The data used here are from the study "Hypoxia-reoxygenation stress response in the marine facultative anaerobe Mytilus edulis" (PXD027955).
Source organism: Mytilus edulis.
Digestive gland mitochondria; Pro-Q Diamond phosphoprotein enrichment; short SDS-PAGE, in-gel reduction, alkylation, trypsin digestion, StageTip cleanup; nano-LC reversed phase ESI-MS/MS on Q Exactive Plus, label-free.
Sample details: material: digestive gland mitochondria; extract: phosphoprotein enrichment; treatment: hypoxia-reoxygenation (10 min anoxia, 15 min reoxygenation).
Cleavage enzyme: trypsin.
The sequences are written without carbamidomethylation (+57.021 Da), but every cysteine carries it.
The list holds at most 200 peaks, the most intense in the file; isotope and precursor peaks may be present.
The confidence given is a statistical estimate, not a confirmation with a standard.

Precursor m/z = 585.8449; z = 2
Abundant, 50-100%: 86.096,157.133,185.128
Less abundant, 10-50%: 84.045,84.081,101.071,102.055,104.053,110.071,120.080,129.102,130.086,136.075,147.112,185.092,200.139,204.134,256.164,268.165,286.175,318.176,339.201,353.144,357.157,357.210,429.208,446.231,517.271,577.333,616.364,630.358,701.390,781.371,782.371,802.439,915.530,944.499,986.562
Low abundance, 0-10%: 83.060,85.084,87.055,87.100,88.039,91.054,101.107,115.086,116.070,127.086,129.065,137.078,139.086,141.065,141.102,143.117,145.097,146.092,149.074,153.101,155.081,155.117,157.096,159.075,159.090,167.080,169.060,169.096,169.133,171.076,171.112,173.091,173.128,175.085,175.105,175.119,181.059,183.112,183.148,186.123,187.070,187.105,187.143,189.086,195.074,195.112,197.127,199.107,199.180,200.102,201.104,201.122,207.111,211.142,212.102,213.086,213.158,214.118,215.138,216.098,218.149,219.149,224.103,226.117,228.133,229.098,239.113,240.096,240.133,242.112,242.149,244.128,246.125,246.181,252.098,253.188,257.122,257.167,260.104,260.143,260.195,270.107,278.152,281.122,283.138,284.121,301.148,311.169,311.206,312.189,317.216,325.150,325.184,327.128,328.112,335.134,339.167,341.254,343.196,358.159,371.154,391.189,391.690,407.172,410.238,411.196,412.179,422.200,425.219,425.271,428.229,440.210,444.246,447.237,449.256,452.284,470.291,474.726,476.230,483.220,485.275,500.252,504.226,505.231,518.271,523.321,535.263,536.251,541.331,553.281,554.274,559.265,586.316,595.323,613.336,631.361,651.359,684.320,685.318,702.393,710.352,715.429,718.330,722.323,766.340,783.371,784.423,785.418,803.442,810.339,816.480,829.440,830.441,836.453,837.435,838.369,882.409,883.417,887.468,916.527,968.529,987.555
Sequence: ALALTALAQNGK [very high]
PTMs: none
Formula: C51H91N15O16
Theoretical neutral mass: 1169.6768 Da
Precursor mass error: -1.3 ppm
Explained intensity: 54%
Bonds covered: 10 of 11
Organism: Mytilus edulis
Identified fragments: 84.05 (Q-NH3 immonium) | 84.08 (K-NH3 immonium) | 85.08 (K-NH3 immonium iso1) | 86.10 (L/I immonium) | 87.06 (N immonium) | 87.10 (L/I immonium iso1) | 101.07 (Q immonium) | 101.11 (K immonium) | 129.10 (y(1)-H2O) | 130.09 (y(1)-NH3) | 145.10 (int TA-CO) | 147.11 (y(1)) | 155.08 (int TA-H2O) | 157.13 (a(2)) | 173.09 (int TA) | 185.13 (b(2)) | 186.12 (y(2)-H2O) | 187.11 (y(2)-NH3) | 187.14 (int LT-CO) | 197.13 (int LT-H2O) | 200.10 (int AQ) | 204.13 (y(2)) | 215.14 (int LT) | 256.16 (b(3)) | 257.17 (b(3) iso1) | 268.17 (int ALT-H2O) | 286.18 (int ALT) | 301.15 (y(3)-NH3) | 318.18 (y(3)) | 357.21 (int ALTA) | 429.21 (y(4)-NH3) | 446.23 (y(4)) | 447.24 (y(4) iso1) | 449.26 (y(9)-H2O++) | 452.28 (b(5)-H2O) | 470.29 (b(5)) | 485.28 (y(10)-NH3++) | 517.27 (y(5)) | 518.27 (y(5) iso1) | 523.32 (b(6)-H2O) | 541.33 (b(6)) | 577.33 (p-NH3++) | 630.36 (y(6)) | 631.36 (y(6) iso1) | 701.39 (y(7)) | 702.39 (y(7) iso1) | 784.42 (y(8)-H2O) | 785.42 (y(8)-NH3) | 802.44 (y(8)) | 803.44 (y(8) iso1) | 915.53 (y(9)) | 916.53 (y(9) iso1) | 986.56 (y(10))